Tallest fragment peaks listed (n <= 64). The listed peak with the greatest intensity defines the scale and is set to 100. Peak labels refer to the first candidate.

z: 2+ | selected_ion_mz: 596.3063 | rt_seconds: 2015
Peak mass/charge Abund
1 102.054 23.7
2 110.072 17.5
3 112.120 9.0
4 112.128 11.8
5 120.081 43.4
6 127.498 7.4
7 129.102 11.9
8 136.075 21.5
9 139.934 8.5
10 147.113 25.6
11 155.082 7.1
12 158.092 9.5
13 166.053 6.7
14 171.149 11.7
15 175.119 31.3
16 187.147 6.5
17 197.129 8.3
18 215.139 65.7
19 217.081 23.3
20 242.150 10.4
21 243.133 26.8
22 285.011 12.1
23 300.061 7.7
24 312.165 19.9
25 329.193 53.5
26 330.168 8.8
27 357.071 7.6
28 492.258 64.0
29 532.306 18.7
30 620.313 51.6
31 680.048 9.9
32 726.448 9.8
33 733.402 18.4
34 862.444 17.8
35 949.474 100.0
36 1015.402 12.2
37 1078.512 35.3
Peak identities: 175.119 -> y1, 329.193 -> y3, 492.258 -> y4, 620.313 -> y5, 733.402 -> y6, 862.444 -> y7, 949.474 -> y8, 1078.512 -> y9, 243.133 -> b2, 330.168 -> b3, 158.092 -> y1-NH3, 312.165 -> y3-NH3, 215.139 -> a2, 155.082 -> PG internal, 217.081 -> ES internal, 242.150 -> LQ internal, 102.054 -> immonium E, 136.075 -> immonium Y
Interpretation: IESELQYPGR
Posterior probability: 99%
Elemental formula: C52H82N14O18 | Share of listed intensity explained: 71% | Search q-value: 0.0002 | From protein: Ribonuclease Y (rny, S6A3K1) | Protein positions: 484-493 | Observed mass: 1190.598 Da

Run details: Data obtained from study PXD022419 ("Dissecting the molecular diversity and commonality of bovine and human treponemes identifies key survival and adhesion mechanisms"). Sample details: organism: Treponema pedis; material: cell pellet. Protease: trypsin. The peptides were measured on Q Exactive.